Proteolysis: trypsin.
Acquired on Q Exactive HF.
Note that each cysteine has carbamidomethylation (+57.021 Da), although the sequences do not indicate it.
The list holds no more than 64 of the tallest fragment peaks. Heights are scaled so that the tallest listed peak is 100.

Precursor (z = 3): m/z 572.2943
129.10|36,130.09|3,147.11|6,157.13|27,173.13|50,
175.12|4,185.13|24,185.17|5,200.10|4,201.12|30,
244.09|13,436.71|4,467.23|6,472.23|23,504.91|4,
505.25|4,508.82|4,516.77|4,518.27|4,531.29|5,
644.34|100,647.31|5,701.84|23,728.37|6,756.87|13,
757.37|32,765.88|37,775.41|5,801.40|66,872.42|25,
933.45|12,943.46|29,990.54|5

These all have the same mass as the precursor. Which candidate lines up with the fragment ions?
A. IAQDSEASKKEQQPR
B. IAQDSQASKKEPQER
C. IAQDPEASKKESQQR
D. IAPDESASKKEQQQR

C
Matched b and y ions per candidate: 6 for A, 6 for B, 11 for C and 4 for D.

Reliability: 0.99
Interpreted peaks:
y11^2: 644.34
y14^2: 801.40
y13^2: 765.88
y13-NH3^2: 757.37
a2: 157.13
b2: 185.13
y12^2: 701.84
internal-QD: 244.09
y13-H2O^2: 756.87
y6: 775.41
y5: 647.31
y8: 990.54
y9^2: 531.29
y4: 518.27
internal-AQ: 200.10
y1: 175.12